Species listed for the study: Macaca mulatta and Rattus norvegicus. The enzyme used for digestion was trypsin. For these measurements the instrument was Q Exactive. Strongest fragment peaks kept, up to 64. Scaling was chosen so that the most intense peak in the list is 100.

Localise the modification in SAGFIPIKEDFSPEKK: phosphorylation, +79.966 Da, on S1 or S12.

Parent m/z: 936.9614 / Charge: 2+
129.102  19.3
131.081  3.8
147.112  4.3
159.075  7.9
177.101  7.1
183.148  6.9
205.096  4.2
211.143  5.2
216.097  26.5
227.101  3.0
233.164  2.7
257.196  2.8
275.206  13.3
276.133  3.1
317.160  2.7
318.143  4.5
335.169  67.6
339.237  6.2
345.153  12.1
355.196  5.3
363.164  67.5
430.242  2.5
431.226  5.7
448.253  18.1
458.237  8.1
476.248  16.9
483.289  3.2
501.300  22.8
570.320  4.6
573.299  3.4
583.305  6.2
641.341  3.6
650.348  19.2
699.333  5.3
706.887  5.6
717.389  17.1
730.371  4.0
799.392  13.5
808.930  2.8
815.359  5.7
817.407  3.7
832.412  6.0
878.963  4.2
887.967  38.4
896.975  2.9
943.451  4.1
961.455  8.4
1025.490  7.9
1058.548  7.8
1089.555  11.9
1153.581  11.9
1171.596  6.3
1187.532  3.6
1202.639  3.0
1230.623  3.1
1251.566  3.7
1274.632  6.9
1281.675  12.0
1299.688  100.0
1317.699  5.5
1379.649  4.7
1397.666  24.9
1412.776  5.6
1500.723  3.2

The ion evidence from b3+ at 216.097, b4+ at 363.164 and y11+ at 1397.666 matches a modified S12 and not a modification on S1. Modified at S12: SAGFIPIKEDFS[Phospho]PEKK.

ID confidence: 99%
Peaks accounted for: [(1299.69, "y11-H3PO4+"), (335.17, "a4+"), (363.16, "b4+"), (887.97, "parent-H3PO4++"), (216.10, "b3+"), (1397.67, "y11+"), (501.30, "y4+"), (129.10, "y1-H2O+"), (650.35, "y11-H3PO4++"), (448.25, "a5+"), (717.39, "y6-H3PO4+"), (476.25, "b5+"), (275.21, "y2+"), (345.15, "b4-H2O+"), (1089.56, "y9-H3PO4+"), (961.46, "y8-H3PO4+"), (458.24, "b5-H2O+"), (159.08, "b2+"), (1058.55, "b10+"), (177.10, "internal GF-CO"), (183.15, "internal IP-CO"), (1274.63, "b12-H3PO4+"), (339.24, "internal PIK"), (583.31, "internal PIKED"), (832.41, "y7-H3PO4+"), (815.36, "y6+"), (706.89, "y12-H3PO4++"), (1412.78, "y12-H3PO4+"), (699.33, "y11++"), (355.20, "internal PEK"), (211.14, "internal IP"), (1379.65, "y11-H2O+"), (570.32, "y5-H3PO4+"), (147.11, "y1+"), (205.10, "internal GF"), (730.37, "internal PIKEDF"), (131.08, "a2+"), (1187.53, "y9+"), (573.30, "b6+"), (483.29, "y4-H2O+"), (1500.72, "b14-H3PO4+"), (276.13, "internal AGF"), (1202.64, "y10-H3PO4+"), (227.10, "internal PE"), (257.20, "y2-H2O+"), (808.93, "y14-H3PO4++")]